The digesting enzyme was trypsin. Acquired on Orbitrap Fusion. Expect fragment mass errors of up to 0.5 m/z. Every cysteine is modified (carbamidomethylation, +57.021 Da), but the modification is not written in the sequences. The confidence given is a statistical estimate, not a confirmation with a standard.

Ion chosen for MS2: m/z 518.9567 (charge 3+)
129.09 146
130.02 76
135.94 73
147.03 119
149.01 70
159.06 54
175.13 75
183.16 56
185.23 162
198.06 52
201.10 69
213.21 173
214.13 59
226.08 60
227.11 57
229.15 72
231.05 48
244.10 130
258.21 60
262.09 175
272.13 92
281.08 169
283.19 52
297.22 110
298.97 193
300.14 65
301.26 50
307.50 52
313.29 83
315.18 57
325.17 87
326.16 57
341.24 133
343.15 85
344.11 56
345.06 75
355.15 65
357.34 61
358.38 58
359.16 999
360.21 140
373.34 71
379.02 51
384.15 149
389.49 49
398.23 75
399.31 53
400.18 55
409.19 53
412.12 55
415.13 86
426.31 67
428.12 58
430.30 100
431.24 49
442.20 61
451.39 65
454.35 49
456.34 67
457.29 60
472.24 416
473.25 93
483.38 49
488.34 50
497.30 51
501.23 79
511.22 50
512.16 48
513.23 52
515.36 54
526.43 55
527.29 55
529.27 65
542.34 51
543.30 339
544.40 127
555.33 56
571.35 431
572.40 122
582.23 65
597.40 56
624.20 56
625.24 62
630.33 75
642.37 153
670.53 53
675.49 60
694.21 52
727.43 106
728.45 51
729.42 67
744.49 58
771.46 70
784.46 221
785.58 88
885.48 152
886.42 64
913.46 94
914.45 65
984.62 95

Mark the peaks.
129.09 [y1-H2O], 147.03 [y1], 159.06 [immonium W], 226.08 [b2-H2O], 244.10 [b2], 262.09 [y2], 272.13 [b4^2], 341.24 [y3-H2O], 359.16 [y3], 360.21 [y3 iso1], 415.13 [b7^2], 430.30 [b3], 472.24 [y4], 473.25 [y4 iso1], 542.34 [b10^2], 543.30 [b4], 544.40 [b4 iso1], 571.35 [y5], 572.40 [y5 iso1], 642.37 [b5], 727.43 [y7], 728.45 [y7 iso1], 771.46 [b6], 784.46 [y8], 785.58 [y8 iso1], 885.48 [b8], 886.42 [b8 iso1], 913.46 [y9], 914.45 [y9 iso1], 984.62 [b9]

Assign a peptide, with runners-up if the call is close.
DKWLVEGGVVLPDK, 0.99

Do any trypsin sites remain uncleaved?
The count is 1, after K2.

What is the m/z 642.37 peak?
The peak at m/z 642.37 is assigned to b5, which represents the first 5 residues (DKWLV), charge 1+.

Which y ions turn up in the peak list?
y1, y2, y3, y4, y5, y7, y8 and y9.

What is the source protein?
Protein arginine N-methyltransferase 1.1 (PRMT11, Q9SU94), residues 201 to 214; the same sequence is also encoded elsewhere (other genes: 2).